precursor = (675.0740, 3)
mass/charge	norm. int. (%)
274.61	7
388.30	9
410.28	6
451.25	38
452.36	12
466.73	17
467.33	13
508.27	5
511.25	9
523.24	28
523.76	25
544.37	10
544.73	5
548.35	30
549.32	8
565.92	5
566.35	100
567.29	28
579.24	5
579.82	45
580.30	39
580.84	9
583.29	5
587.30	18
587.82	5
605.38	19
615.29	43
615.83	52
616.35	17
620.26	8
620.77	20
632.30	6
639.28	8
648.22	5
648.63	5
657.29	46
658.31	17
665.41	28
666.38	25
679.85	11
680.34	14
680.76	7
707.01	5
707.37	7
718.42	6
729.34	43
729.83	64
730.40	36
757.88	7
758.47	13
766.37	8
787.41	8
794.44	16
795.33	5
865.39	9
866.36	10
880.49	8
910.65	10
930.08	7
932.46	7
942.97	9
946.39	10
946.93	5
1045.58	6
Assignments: y(1) +K[TMTpro] 451.25 | y(2) +D 566.35 | y(3) +V 665.41 | y(4) +E 794.44 | y(5) +A 865.39 | b(6) 932.46 | b(6)^2 466.73 | b(7) +L 1045.58 | b(7)^2 523.24 | b(8)^2 +L 579.82 | b(9)^2 +A 615.83 | b(10)^2 +E 680.34 | b(11)^2 +V 729.83 | y(2)-H2O 548.35 | y(1) isotope 452.36 | y(2) isotope 567.29 | y(4) isotope 795.33
Best match: [TMTpro]-LAQMAILLAEVDK[TMTpro] (prob. 99%)
Modifications: a TMTpro tag on the N-terminus and a TMTpro tag on K13; Calculated mass: 2022.2044 Da; Precursor error: -2.1 ppm; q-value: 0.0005; Source protein: Protein angel homolog 1 (ANGEL1, Q9UNK9); Organism: Homo sapiens; Observed mass: 2022.200 Da; Order taken from the database: L1-I6

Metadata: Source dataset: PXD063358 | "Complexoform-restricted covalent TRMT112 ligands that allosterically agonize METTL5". The biological source of the sample is Homo sapiens. Ramos cells treated with competitors (50 µM, 3 h) then alkyne probes (10 µM, 1 h); lysate click-conjugated to biotin-azide, streptavidin-enriched, on-bead trypsin digest, TMT labelled, fractionated; C18 nanoLC, Orbitrap MS3-based TMT quantification. Conditions of this sample: strain: Ramos; material: cells; extract: streptavidin enrichment of probe-labelled proteins (protein-directed ABPP); method: TMT multiplex, MS3, Orbitrap; multiplexed conditions: DMSO or competitors FWG-1A, FWG-1B, FWG-2A, FWG-2B (50 µM, 3 h) followed by alkyne probes FWG-3A, FWG-3B, FWG-4A, FWG-4B (10 µM, 1 h); fraction: 10. Digest: trypsin. Acquired with CID fragmentation. Low-resolution MS/MS; allow 0.5 m/z on fragment masses.